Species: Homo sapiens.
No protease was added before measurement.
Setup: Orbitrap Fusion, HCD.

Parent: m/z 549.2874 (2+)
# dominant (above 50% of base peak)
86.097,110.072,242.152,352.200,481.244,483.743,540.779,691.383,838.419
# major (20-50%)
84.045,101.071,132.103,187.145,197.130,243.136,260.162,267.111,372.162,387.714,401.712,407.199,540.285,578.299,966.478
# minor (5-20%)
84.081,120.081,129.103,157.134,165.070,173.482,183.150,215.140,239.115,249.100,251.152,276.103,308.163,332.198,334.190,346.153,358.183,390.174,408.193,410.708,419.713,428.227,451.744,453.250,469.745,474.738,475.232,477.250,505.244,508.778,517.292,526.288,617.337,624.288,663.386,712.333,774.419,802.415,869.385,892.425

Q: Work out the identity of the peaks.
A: 132.103 [y1 +L] | 260.162 [y2 +Q] | 407.199 [y3 +M(ox)] | 617.337 [y5 +PI] | 215.140 [b2 +TL] | 352.200 [b3 +H] | 481.244 [b4 +E] | 578.299 [b5 +P] | 691.383 [b6 +I] | 838.419 [b7 +M(ox)] | 419.713 [b7++] | 966.478 [b8 +Q] | 483.743 [b8++] | 242.152 [y2-H2O] | 243.136 [y2-NH3] | 390.174 [y3-NH3] | 197.130 [b2-H2O] | 334.190 [b3-H2O] | 774.419 [b7-CH4SO] | 410.708 [b7-H2O++] | 474.738 [b8-H2O++] | 475.232 [b8-NH3++] | 187.145 [a2] | 453.250 [a4] | 663.386 [a6] | 517.292 [precursor-CH4SO++] | 540.285 [precursor-H2O++] | 540.779 [precursor-NH3++] | 239.115 [internal-HE-CO] | 249.100 [internal-HE-H2O] | 251.152 [internal-LH] | 267.111 [internal-HE] | 276.103 [internal-M(ox)Q] | 358.183 [internal-PIM(ox)] | 477.250 [internal-LHEP] | 84.045 [Imm-E-H2O] | 86.097 [Imm-L/I] | 101.071 [Imm-Q] | 110.072 [Imm-H]

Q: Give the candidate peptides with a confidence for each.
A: TLHEPIM(ox)QL 99%

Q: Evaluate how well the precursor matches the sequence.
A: The calculated value is m/z 549.2866, and the resulting error is +1.4 ppm.

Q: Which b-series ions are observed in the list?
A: b2, b3, b4, b5, b6, b7 and b8.

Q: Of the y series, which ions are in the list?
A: y1, y2, y3 and y5.